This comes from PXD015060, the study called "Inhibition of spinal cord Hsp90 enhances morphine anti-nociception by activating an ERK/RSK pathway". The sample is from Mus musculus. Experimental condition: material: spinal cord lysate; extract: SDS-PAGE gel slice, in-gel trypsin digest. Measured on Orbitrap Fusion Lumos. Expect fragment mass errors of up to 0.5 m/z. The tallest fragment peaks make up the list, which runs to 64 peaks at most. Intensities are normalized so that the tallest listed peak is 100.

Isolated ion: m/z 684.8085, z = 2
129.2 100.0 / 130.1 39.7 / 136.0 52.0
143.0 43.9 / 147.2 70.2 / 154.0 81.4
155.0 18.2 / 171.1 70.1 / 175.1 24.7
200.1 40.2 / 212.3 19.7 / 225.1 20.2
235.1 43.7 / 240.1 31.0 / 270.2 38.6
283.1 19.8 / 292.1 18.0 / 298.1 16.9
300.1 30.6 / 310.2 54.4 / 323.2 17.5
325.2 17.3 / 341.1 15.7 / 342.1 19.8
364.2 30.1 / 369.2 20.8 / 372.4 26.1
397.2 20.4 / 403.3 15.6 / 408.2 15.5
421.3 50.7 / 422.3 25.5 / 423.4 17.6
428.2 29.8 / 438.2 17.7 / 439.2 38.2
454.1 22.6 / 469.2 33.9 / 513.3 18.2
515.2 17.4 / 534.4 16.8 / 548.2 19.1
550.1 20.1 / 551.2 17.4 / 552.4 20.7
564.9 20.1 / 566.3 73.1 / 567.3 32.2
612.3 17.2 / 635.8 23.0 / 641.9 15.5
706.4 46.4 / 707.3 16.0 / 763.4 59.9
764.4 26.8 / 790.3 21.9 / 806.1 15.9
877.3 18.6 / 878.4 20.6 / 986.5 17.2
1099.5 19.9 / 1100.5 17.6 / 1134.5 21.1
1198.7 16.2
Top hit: SM[Oxidation]EQNGPGLEYK (99%)
Monoisotopic mass: 1367.6027 Da
Intensity explained: 34%
Bonds covered: 7 of 11
Taxon: Mus musculus
Neutral mass: 1367.602 Da
Order not shown by the fragments: S1-M2, Q4-N5, P7-G8, L9-E10
Matched peaks: 129.2: y1-H2O | 136.0: immonium Y | 147.2: y1 | 235.1: b2 | 310.2: y2 | 364.2: b3 | 421.3: y3-H2O | 439.2: y3 or y8^2 | 534.4: y4-H2O | 552.4: y4 | 706.4: y6 | 707.3: y6 iso1 | 763.4: y7 | 764.4: y7 iso1 | 1134.5: y10